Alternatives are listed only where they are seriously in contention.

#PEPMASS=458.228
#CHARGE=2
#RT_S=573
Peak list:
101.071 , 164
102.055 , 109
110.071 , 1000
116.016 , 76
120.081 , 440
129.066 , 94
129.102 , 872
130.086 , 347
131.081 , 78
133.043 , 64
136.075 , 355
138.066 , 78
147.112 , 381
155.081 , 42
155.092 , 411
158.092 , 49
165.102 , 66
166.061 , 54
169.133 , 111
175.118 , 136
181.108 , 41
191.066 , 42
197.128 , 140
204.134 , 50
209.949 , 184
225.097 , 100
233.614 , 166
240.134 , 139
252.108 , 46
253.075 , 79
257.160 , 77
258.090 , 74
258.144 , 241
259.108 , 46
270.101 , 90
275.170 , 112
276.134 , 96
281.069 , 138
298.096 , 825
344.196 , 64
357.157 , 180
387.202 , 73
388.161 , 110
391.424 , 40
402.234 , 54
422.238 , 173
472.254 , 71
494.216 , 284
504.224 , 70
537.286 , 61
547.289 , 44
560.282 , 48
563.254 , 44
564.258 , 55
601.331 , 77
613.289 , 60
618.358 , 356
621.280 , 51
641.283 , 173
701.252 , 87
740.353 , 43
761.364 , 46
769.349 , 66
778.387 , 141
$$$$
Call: HC[+57.0215]PVFQK
Chance of being right: 98%
Modifications: carbamidomethylation on C2
Molecular formula: C41H62N12O10S
Monoisotopic mass: 914.4433 Da
Matched intensity: 67%
Cleavages seen: 5 of 6
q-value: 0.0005
Observed mass: 914.441 Da
Order taken from the database: P3-V4
Fragment annotation: 101.071 imm. Q | 110.071 imm. H | 120.081 imm. F | 129.102 y1-H2O | 130.086 y1-NH3 | 133.043 imm. C(cam) | 147.112 y1 | 169.133 int(PV-CO) | 197.128 int(PV) | 257.160 y2-H2O | 258.090 int(C[+57.0215]P) | 258.144 y2-NH3 | 270.101 a2 | 275.170 y2 | 276.134 int(FQ) | 298.096 b2 | 344.196 int(PVF) | 357.157 int(C[+57.0215]PV) | 422.238 y3 | 472.254 int(PVFQ) | 494.216 b4 | 504.224 int(C[+57.0215]PVF) | 601.331 y5-NH3 | 613.289 a5 | 618.358 y5 | 641.283 b5 | 761.364 y6-NH3 | 769.349 b6 | 778.387 y6

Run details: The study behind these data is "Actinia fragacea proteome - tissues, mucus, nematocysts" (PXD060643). Organism: Actinia fragacea. The sample: extract: SDT buffer protein extract, trypsin digest. The enzyme used for digestion was trypsin. The experiment used Q Exactive HF as its mass spectrometer.